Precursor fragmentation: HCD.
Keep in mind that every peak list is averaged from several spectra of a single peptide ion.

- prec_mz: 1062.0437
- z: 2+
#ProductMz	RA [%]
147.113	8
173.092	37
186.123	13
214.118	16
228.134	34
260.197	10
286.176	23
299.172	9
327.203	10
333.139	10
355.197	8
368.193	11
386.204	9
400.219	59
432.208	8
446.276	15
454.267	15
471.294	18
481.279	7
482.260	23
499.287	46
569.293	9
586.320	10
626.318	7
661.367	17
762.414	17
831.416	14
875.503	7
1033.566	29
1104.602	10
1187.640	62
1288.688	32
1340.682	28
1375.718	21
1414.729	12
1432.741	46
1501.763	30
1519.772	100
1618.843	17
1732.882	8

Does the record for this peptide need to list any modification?
Yes. Modification(s): carbamidomethylation on M9.

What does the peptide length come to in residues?
The peptide is 20 residues long.

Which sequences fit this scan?
TALNVSGSM[+57.0215]TAGTLTSQWLK
P(correct): 99%
Close rivals: none

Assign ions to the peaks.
{"y1": 147.113, "y2": 260.197, "y3": 446.276, "y5": 661.367, "y6": 762.414, "y7": 875.503, "y9": 1033.566, "y10": 1104.602, "b2": 173.092, "b3": 286.176, "b4": 400.219, "b5": 499.287, "b6": 586.320, "y11-H2O": 1187.640, "b5-H2O": 481.279, "b5-NH3": 482.260, "b6-NH3": 569.293, "b7-NH3": 626.318, "a5": 471.294, "NV-CO internal": 186.123, "NV internal": 214.118, "LN internal": 228.134, "ALN internal": 299.172, "LNV internal": 327.203}

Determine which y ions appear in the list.
y1, y2, y3, y5, y6, y7, y9 and y10.

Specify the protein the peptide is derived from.
L-cystine transporter TcyP (tcyP, P77529), residues 426 to 445.

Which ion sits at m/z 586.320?
The peak at m/z 586.320 is the ion b6, which here means the first 6 residues (TALNVS), charge 1+.